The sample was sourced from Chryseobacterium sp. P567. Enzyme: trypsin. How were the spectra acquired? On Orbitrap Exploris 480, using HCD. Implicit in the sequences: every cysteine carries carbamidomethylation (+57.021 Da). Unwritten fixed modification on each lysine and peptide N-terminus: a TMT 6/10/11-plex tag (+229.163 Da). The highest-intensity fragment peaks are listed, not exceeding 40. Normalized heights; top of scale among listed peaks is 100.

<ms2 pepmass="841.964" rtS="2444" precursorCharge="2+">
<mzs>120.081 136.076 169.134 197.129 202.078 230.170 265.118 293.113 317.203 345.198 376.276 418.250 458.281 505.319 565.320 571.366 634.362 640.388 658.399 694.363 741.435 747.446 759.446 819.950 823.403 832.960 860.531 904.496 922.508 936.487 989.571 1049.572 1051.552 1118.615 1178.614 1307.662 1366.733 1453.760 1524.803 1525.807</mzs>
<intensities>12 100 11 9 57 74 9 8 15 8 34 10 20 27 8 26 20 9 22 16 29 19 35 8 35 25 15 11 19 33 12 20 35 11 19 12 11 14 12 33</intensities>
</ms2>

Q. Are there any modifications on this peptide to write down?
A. No modification to report.

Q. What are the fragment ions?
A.
376.276: y1 +K
505.319: y2 +E
634.362: y3 +E
747.446: y4 +L
860.531: y5 +L
989.571: y6 +E
1118.615: y7 +E
1366.733: y9 +TF
317.203: b1 +S
418.250: b2 +T
565.320: b3 +F
694.363: b4 +E
823.403: b5 +E
936.487: b6 +L
1049.572: b7 +L
1178.614: b8 +E
1307.662: b9 +E
832.960: prec-H2O 2+
120.081: Imm-F
230.170: whole tag

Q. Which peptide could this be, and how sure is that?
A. STFEELLEEK (0.99)

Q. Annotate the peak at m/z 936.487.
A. Assignment for m/z 936.487: b6, i.e. the first 6 residues (STFEEL), charge 1+.